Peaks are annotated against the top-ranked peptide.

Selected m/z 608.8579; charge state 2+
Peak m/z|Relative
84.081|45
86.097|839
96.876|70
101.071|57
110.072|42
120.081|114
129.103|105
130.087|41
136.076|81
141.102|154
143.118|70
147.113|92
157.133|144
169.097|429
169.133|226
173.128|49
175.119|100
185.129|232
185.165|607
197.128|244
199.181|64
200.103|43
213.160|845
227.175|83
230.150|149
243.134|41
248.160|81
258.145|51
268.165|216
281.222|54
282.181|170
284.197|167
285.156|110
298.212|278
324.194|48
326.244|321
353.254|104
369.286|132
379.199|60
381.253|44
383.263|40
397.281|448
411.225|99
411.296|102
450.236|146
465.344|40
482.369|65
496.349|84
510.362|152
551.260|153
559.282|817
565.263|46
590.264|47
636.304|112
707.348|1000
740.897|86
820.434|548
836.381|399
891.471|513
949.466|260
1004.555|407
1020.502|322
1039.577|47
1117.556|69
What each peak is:
707.348	y7
213.160	b2
86.097	L/I immonium
185.165	a2
820.434	y8
891.471	y9
397.281	b4
1004.555	y10
326.244	b3
298.212	int. LLA
185.129	int. LA
284.197	int. ALV
551.260	y5
510.362	b5
157.133	int. LA-CO
369.286	a4
411.296	int. LLAL
175.119	y1
227.175	int. LL
482.369	a5
199.181	int. LL-CO
258.145	int. VGT
Suggested sequence: VLLALVGTGMSR, 99%
Elemental formula: C53H97N15O15S | Calculated mass: 1215.7009 Da | Explained intensity: 57%

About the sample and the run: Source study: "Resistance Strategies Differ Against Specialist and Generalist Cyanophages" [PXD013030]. Recorded for this sample: organism: Synechococcus; treatment: cyanophage infection. Proteins were cut into peptides with trypsin. MS2 spectra: HCD, acquired on Q Exactive.